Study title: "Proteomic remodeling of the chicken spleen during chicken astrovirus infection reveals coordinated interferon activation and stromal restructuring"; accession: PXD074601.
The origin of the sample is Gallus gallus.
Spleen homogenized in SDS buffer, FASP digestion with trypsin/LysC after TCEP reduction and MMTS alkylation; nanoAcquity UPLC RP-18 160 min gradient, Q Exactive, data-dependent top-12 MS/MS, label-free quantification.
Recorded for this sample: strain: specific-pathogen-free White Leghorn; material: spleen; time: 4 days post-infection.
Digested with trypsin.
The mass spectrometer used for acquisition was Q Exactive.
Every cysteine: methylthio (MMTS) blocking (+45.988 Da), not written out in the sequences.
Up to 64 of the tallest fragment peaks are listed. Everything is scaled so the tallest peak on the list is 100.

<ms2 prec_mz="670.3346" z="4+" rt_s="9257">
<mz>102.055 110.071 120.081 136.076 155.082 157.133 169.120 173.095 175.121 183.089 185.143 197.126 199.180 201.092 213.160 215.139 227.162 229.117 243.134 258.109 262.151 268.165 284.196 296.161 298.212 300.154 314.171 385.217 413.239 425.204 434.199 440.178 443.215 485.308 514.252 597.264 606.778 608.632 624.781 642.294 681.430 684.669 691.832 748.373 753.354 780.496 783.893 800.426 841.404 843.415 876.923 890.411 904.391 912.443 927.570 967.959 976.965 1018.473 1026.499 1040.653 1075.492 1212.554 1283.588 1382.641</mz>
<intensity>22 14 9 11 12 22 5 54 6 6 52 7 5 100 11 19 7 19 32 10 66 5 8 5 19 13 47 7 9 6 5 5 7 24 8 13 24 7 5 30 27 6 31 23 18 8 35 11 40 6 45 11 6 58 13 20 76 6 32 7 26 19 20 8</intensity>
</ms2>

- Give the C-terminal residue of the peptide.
  R, that is, arginine.

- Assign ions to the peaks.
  {"976.965": "y19++", "262.151": "y2", "912.443": "y18++", "173.095": "a2", "314.171": "b3", "876.923": "y17++", "841.404": "y16++", "783.893": "y15++", "243.134": "EL internal", "1026.499": "y20++", "691.832": "y13++", "642.294": "y12++", "1075.492": "y10", "606.778": "y11++", "748.373": "y14++", "102.055": "imm E", "967.959": "y19-H2O++", "1283.588": "y12", "1212.554": "y11", "229.117": "VE internal", "215.139": "EL-CO internal", "753.354": "y7", "110.071": "imm H", "597.264": "y5", "300.154": "VEA internal", "890.411": "y8", "136.076": "imm Y", "213.160": "LV internal", "258.109": "AAD internal", "413.239": "EALV internal", "514.252": "b5", "284.196": "ALV internal", "443.215": "b4", "608.632": "y18+++", "425.204": "b4-H2O", "175.121": "y1", "684.669": "y20+++", "1018.473": "y9", "434.199": "y4", "296.161": "b3-H2O"}

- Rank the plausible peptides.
  1. AELEALVEAADALVAHGQHGVYGDSR | 0.99

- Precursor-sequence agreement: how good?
  Calculated m/z 670.3347 implies an error of -0.1 ppm.

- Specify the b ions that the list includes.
  b3, b4 and b5.